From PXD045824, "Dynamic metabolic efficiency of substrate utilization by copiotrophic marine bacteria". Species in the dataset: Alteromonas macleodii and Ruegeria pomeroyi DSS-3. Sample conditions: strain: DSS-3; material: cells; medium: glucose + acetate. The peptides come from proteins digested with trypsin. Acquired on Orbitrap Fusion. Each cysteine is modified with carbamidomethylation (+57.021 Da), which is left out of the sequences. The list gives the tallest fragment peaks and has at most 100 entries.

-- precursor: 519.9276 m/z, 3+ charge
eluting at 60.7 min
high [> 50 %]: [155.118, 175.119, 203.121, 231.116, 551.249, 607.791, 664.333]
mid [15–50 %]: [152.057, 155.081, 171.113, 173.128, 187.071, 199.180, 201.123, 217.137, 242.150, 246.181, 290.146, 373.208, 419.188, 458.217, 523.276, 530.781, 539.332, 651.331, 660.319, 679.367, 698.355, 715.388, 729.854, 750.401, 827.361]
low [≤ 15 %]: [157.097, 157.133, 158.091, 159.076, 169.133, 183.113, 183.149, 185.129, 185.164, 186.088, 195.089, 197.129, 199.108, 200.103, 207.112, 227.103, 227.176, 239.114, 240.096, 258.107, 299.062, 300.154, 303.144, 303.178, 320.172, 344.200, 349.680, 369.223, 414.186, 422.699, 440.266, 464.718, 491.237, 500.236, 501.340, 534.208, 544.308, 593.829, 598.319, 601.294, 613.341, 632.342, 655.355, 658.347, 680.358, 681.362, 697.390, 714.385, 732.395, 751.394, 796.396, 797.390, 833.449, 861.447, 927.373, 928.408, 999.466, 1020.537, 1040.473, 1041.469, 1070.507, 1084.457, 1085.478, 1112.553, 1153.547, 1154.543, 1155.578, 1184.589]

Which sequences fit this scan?
- VMIIGEAPGRDEDR: 99%

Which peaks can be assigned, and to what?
{"175.119": "y1+", "203.121": "a2+", "607.791": "y11++", "664.333": "y12++", "551.249": "y10++", "231.116": "b2+", "458.217": "y8++", "290.146": "y2+", "199.180": "internal II-CO", "419.188": "y3+", "155.081": "internal PG", "729.854": "y13++", "171.113": "internal IG", "827.361": "y7-NH3+", "187.071": "internal GE", "159.076": "internal GE-CO", "714.385": "b7+", "158.091": "y1-NH3+", "422.699": "y7++", "1084.457": "y10-NH3+", "414.186": "y7-NH3++", "344.200": "b3+", "258.107": "internal GEA", "240.096": "internal GEA-H2O", "227.176": "internal II", "300.154": "internal IGE"}
Likely co-fragmented peptide: VPASGATLIVGAPNHR, 3+, precursor 520.63. Ions: b2+ 197.129, y4+ 523.276, y6+ 651.331, b8+ 697.390, y7+ 750.401